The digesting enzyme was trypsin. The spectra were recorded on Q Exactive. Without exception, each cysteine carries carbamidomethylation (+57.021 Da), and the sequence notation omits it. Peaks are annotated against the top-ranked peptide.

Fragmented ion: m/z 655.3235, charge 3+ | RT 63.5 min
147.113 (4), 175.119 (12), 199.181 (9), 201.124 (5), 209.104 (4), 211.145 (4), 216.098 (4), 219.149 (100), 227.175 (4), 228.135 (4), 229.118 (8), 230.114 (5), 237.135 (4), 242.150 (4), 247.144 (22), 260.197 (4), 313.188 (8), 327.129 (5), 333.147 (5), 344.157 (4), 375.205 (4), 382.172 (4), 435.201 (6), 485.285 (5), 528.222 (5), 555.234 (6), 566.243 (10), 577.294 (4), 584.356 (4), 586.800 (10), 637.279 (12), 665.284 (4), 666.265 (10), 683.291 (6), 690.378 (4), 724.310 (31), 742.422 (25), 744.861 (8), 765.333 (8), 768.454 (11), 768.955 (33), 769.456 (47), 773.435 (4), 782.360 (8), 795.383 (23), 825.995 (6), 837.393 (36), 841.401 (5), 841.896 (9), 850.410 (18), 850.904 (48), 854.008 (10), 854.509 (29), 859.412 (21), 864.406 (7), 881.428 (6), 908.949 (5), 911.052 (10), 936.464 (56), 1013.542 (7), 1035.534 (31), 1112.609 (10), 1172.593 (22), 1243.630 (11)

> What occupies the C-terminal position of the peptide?
Arginine (R)

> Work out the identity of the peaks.
175.119 y1, 435.201 y3, 566.243 y4, 637.279 y5, 724.310 y6, 837.393 y7, 936.464 y8, 1035.534 y9, 1172.593 y10, 586.800 y10^2, 1243.630 y11, 744.861 y13^2, 795.383 y14^2, 859.412 y15^2, 908.949 y16^2, 247.144 b2, 375.205 b3, 850.410 y15-H2O^2, 850.904 y15-NH3^2, 219.149 a2, 201.124 internal-LS, 209.104 internal-AH, 216.098 internal-TN, 228.135 internal-VQ, 230.114 internal-QT, 237.135 internal-HV, 344.157 internal-QTN

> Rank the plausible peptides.
FVQTNMAHVVLSAMMER
P(correct): 99%

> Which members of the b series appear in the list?
b2 and b3.

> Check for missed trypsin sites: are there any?
It has none.

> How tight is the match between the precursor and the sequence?
Theoretical m/z 655.3232; mass error +0.4 ppm.

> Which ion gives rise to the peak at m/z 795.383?
m/z 795.383: y14^2, the last 14 residues (TNMAHVVLSAMMER), charge 2+.